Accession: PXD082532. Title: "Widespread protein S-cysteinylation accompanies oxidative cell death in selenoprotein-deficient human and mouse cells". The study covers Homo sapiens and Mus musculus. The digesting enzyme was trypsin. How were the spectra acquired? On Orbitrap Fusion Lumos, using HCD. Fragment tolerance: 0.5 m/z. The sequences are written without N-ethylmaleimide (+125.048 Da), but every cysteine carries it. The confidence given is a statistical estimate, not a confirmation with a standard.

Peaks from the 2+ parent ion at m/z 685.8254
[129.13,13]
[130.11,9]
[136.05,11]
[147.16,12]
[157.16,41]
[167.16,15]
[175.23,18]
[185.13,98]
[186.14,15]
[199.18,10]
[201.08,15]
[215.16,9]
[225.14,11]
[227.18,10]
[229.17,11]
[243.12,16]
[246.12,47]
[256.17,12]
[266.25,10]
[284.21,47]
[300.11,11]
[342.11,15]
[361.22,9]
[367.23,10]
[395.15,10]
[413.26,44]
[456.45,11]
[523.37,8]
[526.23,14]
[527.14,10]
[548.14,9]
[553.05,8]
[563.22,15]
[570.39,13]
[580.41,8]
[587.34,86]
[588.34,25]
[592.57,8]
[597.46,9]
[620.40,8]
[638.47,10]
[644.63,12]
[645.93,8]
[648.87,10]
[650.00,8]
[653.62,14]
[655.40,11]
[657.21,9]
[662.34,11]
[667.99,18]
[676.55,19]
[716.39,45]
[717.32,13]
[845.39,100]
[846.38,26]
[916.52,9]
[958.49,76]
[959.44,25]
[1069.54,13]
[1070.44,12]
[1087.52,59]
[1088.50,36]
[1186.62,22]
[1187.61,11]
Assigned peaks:
m/z 175.23: y1
m/z 246.12: y2
m/z 361.22: y3
m/z 587.34: y5
m/z 716.39: y6
m/z 845.39: y7
m/z 958.49: y8
m/z 1087.52: y9
m/z 1186.62: y10
m/z 185.13: b2
m/z 284.21: b3
m/z 413.26: b4
m/z 526.23: b5
m/z 655.40: b6
m/z 229.17: y2-NH3
m/z 1069.54: y9-H2O
m/z 167.16: b2-H2O
m/z 266.25: b3-H2O
m/z 395.15: b4-H2O
m/z 157.16: a2
m/z 256.17: a3
m/z 588.34: y5 isotope
m/z 717.32: y6 isotope
m/z 846.38: y7 isotope
m/z 959.44: y8 isotope
m/z 1088.50: y9 isotope
m/z 1187.61: y10 isotope
Sequence: [+42.0106]-AAVELEEPEDAR
Confidence: 0.80
Precursor neutral mass: 1369.636 Da